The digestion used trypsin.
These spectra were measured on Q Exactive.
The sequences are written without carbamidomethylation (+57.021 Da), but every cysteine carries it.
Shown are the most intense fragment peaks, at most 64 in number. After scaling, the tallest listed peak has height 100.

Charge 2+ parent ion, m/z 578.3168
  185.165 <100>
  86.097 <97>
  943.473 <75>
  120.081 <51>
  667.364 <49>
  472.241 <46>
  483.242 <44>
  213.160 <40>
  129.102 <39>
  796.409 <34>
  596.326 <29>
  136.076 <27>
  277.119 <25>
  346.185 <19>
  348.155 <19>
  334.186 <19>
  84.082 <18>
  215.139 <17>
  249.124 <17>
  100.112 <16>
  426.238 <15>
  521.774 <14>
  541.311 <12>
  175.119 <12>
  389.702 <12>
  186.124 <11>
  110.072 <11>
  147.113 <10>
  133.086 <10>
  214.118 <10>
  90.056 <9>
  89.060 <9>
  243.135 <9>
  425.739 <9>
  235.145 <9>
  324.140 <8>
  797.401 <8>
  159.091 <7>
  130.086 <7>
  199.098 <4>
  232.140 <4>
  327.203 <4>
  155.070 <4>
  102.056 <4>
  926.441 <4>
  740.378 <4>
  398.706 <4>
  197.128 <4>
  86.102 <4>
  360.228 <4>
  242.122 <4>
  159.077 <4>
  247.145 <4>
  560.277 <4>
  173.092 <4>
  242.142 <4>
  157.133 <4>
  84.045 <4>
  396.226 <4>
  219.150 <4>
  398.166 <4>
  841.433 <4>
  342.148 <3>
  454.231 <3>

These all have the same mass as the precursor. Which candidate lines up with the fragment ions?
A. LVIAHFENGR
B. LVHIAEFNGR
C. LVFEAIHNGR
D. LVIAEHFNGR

C, LVFEAIHNGR. The number of matched b and y ions is 7 for A, 7 for B, 14 for C and 7 for D.

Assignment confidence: confident, 99%
Peak annotations:
- immonium E-H2O, 84.045
- immonium L/I, 86.097
- immonium E, 102.056
- immonium H, 110.072
- immonium F, 120.081
- y1, 175.119
- a2, 185.165
- b2, 213.160
- int(VF-CO), 219.150
- y2, 232.140
- int(VF), 247.145
- int(FE-CO), 249.124
- int(FE), 277.119
- y6²⁺, 334.186
- y3, 346.185
- int(FEA), 348.155
- b3, 360.228
- y7-H2O²⁺, 389.702
- y7²⁺, 398.706
- y8²⁺, 472.241
- y4, 483.242
- y9²⁺, 521.774
- y5, 596.326
- y6, 667.364
- y7, 796.409
- y8-NH3, 926.441
- y8, 943.473